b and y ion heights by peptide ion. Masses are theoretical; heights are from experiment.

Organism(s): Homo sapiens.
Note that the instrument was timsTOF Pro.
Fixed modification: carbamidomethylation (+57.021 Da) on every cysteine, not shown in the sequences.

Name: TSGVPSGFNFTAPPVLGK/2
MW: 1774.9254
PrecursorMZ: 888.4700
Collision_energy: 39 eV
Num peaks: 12
317.218 536 y3+
345.177 325 b4+
513.340 455 y5+
586.283 414 b7+
610.392 999 y6+
681.429 910 y7+
782.477 463 y8+
929.545 666 y9+
994.463 845 b10+
1043.588 723 y10+
1166.548 690 b12+
1431.763 357 y14+

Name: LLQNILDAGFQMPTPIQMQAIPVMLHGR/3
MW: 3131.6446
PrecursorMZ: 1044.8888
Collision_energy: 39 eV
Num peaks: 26
469.277 309 b4+
582.361 408 b5+
613.324 644 y5+
626.836 756 y11++
690.866 644 y12++
695.445 513 b6+
795.934 638 y14++
809.445 697 y7+
810.472 473 b7+
881.509 973 b8+
894.984 999 y16++
922.529 506 y8+
938.531 309 b9+
960.504 552 y17++
993.566 368 y9+
1024.534 408 y18++
1085.599 315 b10+
1098.068 545 y19++
1121.625 276 y10+
1126.579 624 y20++
1162.097 348 y21++
1213.658 184 b11+
1219.611 618 y22++
1252.665 526 y11+
1276.153 493 y23++
1380.724 256 y12+

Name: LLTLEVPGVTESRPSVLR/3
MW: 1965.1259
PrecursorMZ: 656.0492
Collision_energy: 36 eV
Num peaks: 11
227.175 308 b2+
328.223 999 b3+
570.350 342 b5+
571.356 520 y5+
649.365 561 y12++
698.899 506 y13++
763.420 787 y14++
819.962 363 y15++
870.486 958 y16++
1044.580 527 y9+
1297.722 246 y12+

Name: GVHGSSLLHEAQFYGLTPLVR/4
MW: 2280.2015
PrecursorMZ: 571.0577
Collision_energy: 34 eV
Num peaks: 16
351.178 400 b4+
387.271 190 y3+
438.210 438 b5+
444.738 609 b9++
484.324 999 y4+
509.259 538 b10++
525.242 542 b6+
544.778 171 b11++
585.372 433 y5+
608.807 419 b12++
638.326 243 b7+
682.341 638 b13++
698.456 257 y6+
751.410 433 b8+
755.477 442 y7+
1088.548 485 b11+